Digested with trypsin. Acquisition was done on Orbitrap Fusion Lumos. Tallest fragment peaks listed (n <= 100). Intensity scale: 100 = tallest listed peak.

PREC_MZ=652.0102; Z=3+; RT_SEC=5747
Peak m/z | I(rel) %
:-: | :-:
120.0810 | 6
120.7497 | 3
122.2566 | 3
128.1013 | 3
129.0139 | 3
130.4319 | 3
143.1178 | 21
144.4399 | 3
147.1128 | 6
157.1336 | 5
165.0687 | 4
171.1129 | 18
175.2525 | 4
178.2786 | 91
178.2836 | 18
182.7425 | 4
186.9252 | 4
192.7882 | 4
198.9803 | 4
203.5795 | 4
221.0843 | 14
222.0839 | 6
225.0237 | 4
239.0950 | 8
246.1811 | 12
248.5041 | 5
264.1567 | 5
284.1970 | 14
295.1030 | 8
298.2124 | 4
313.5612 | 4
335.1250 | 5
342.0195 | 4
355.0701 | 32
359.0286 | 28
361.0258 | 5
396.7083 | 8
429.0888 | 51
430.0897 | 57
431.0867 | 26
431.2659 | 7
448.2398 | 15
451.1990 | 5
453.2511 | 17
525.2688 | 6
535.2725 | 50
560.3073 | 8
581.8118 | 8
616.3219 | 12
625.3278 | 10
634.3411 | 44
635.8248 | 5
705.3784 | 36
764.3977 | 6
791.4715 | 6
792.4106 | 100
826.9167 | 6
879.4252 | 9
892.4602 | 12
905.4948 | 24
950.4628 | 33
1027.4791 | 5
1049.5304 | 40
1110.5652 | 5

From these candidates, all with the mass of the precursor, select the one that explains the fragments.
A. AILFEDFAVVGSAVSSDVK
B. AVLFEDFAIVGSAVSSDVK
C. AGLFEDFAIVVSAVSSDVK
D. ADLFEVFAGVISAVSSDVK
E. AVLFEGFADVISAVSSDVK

E

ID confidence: 98%
Interpreted peaks: 120.0810 = imm F, 143.1178 = a2, 147.1128 = y1, 171.1129 = b2, 246.1811 = y2, 284.1970 = b3, 396.7083 = y8^2+, 431.2659 = b4, 448.2398 = y4, 453.2511 = y9^2+, 535.2725 = y5, 560.3073 = b5, 634.3411 = y6, 705.3784 = y7, 764.3977 = b7, 792.4106 = y8, 826.9167 = y16-18^2+, 892.4602 = y17^2+, 905.4948 = y9, 950.4628 = b9, 1049.5304 = b10